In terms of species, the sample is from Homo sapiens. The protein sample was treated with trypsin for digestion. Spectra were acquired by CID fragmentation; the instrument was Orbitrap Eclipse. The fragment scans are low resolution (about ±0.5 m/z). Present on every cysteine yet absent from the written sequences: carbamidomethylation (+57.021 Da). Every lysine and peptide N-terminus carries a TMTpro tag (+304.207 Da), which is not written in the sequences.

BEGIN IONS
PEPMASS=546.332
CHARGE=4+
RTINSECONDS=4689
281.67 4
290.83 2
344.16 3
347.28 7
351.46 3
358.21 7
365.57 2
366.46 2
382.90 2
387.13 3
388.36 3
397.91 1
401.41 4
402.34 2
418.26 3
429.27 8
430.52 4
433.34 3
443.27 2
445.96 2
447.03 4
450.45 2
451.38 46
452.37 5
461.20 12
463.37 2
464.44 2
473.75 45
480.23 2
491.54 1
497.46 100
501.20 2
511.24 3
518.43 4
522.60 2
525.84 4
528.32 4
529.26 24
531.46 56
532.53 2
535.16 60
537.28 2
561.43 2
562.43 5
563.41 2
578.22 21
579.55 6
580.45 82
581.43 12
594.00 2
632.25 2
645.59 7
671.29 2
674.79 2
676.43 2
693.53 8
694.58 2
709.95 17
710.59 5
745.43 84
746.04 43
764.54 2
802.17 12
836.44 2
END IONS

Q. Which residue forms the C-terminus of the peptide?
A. Lysine [K].

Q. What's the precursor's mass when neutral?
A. 2181.299 Da, calculated as (m/z − 1.00728) × 4.

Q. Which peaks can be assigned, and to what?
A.
  451.38 y(1) +K
  580.45 y(2) +E
  693.53 y(3) +I
  561.43 y(7)²⁺
  531.46 b(5)²⁺
  645.59 b(7)²⁺ +PM
  709.95 b(8)²⁺ +E
  745.43 b(9)²⁺ +A
  802.17 b(10)²⁺ +I
  562.43 y(2)-H2O
  452.37 y(1)+i
  563.41 y(2)-H2O+i
  581.43 y(2)+i
  694.58 y(3)+i

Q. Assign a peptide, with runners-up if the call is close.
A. GKGPLPMEAIEK (99%)